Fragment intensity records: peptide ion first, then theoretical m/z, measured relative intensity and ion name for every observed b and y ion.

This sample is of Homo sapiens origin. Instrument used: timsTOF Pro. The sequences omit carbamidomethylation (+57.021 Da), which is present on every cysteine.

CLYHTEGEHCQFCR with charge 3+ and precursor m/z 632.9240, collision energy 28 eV
274.122 = 342 b2
335.150 = 913 y2
385.657 = 671 y5++
454.187 = 999 y6++
482.218 = 699 y3
518.708 = 143 y7++
547.219 = 899 y8++
564.232 = 785 b9++
610.277 = 514 y4
611.740 = 514 y9++
644.248 = 500 b10++
662.264 = 842 y10++
675.292 = 500 b5
730.793 = 642 y11++
770.307 = 814 y5
812.325 = 742 y12++
861.356 = 571 b7
861.827 = 685 b13++
868.867 = 128 y13++
907.366 = 514 y6
990.399 = 385 b8
1127.458 = 799 b9
1222.473 = 571 y9
1323.521 = 157 y10

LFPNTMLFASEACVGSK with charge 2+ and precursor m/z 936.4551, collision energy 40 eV
234.145 = 999 y2
291.166 = 380 y3
390.235 = 127 y4
550.265 = 943 y5
573.303 = 549 b5
621.302 = 802 y6
704.344 = 450 b6
750.345 = 619 y7
817.428 = 535 b7
837.377 = 985 y8
908.414 = 619 y9
964.496 = 520 b8
1055.483 = 676 y10
1122.565 = 422 b10
1168.567 = 774 y11
1299.607 = 506 y12
1611.750 = 422 y15

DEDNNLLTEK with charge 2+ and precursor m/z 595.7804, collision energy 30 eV
276.155 = 639 y2
360.104 = 896 b3
377.203 = 999 y3
474.147 = 422 b4
490.287 = 814 y4
588.190 = 350 b5
603.371 = 340 y5
701.274 = 453 b6
717.414 = 463 y6
814.358 = 319 b7
831.457 = 216 y7
946.484 = 463 y8
1075.527 = 196 y9

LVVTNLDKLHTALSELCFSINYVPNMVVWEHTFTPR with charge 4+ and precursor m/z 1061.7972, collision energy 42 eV
527.319 = 393 b5
586.796 = 763 y9++
617.861 = 494 b11++
709.922 = 112 b13++
755.430 = 449 b7
758.394 = 101 y6
807.398 = 808 y13++
938.464 = 225 y15++
954.517 = 449 b17++
995.486 = 528 y16++
996.609 = 595 b9
1028.051 = 999 b18++
1095.544 = 629 y18++
1133.668 = 236 b10
1169.078 = 483 y19++
1172.585 = 123 y9
1249.093 = 101 y20++
1266.662 = 494 b22++
1305.635 = 494 y21++
1316.196 = 101 b23++
1370.156 = 438 y22++
1613.789 = 539 y13

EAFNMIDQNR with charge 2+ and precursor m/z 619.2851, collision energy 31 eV
417.220 = 949 y3
532.247 = 999 y4
593.239 = 400 b5
645.331 = 583 y5
776.372 = 400 y6
821.350 = 316 b7
890.415 = 333 y7
1037.483 = 166 y8